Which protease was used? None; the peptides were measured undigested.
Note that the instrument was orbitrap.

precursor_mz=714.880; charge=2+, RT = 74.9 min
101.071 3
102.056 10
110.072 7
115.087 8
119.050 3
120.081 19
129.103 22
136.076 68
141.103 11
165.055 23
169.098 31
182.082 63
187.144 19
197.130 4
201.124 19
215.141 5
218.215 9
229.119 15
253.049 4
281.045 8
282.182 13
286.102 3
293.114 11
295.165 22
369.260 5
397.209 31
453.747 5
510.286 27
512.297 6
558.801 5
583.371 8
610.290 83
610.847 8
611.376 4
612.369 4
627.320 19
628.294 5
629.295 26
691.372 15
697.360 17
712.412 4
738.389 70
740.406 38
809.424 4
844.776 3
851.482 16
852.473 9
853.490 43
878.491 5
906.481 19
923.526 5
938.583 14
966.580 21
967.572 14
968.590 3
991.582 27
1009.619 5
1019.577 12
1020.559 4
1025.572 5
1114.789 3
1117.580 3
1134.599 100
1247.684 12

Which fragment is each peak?
182.082 -> y1 | 295.165 -> y2 | 691.372 -> y6 | 610.290 -> b6 | 738.389 -> b7 | 906.481 -> b9 | 453.747 -> b9++ | 1019.577 -> b10 | 510.286 -> b10++ | 1134.599 -> b11 | 1247.684 -> b12 | 1117.580 -> b11-NH3 | 558.801 -> b11-H2O++ | 197.130 -> a2 | 878.491 -> a9 | 141.103 -> int(PA-CO) | 169.098 -> int(PA) | 201.124 -> int(LD-CO) | 229.119 -> int(LD) | 282.182 -> int(PAL) | 397.209 -> int(PALD) | 101.071 -> immonium Q | 136.076 -> immonium Y

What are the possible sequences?
(pyro)-QIRGGDKPALDLY
Estimated probability: 0.99
Alternatives: none close